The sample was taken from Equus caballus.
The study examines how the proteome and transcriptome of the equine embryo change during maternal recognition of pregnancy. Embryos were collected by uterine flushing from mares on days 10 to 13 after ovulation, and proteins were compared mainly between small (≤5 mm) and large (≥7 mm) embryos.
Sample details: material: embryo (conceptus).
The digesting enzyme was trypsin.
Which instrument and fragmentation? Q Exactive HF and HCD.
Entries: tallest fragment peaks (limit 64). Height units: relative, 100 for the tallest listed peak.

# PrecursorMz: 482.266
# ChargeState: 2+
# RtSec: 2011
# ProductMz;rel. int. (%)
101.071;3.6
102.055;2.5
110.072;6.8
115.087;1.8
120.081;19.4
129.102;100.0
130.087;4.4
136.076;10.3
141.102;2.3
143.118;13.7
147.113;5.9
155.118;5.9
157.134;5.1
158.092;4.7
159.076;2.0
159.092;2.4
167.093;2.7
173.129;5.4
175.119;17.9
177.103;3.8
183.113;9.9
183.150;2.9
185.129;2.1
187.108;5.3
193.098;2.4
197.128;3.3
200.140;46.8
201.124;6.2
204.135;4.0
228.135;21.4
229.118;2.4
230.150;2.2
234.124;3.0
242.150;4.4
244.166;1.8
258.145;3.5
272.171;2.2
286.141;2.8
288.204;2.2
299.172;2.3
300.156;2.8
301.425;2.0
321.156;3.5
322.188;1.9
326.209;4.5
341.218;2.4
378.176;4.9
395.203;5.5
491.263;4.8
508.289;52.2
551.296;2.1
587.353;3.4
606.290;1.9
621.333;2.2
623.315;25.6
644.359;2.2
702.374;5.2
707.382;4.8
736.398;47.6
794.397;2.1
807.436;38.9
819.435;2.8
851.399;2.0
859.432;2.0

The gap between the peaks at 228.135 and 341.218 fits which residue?
Gap 113.083: leucine or isoleucine (L/I), residue mass 113.084.

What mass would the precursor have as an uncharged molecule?
The calculation (m/z − 1.00728) × 2 returns 962.517 Da.

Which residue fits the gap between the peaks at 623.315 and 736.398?
The observed gap, 113.083, agrees with the residue mass of leucine or isoleucine (L/I), 113.084.

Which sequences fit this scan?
{"(+57.02)-VAIDLGYR": "very likely"}

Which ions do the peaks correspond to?
mz,ion
129.102,a1
508.289,y4
736.398,y6
200.140,a2
807.436,y7
623.315,y5
228.135,b2
175.119,y1
136.076,Y immonium
201.124,internal ID-CO
395.203,y3
157.134,internal AI-CO
378.176,y3-NH3
491.263,y4-NH3
158.092,y1-NH3
321.156,y2-NH3
286.141,internal DLG
300.156,internal AID
341.218,b3
229.118,internal ID
185.129,internal AI
606.290,y5-NH3

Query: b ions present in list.
b2 and b3.

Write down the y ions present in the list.
y1, y3, y4, y5, y6 and y7.

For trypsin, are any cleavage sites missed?
None were missed.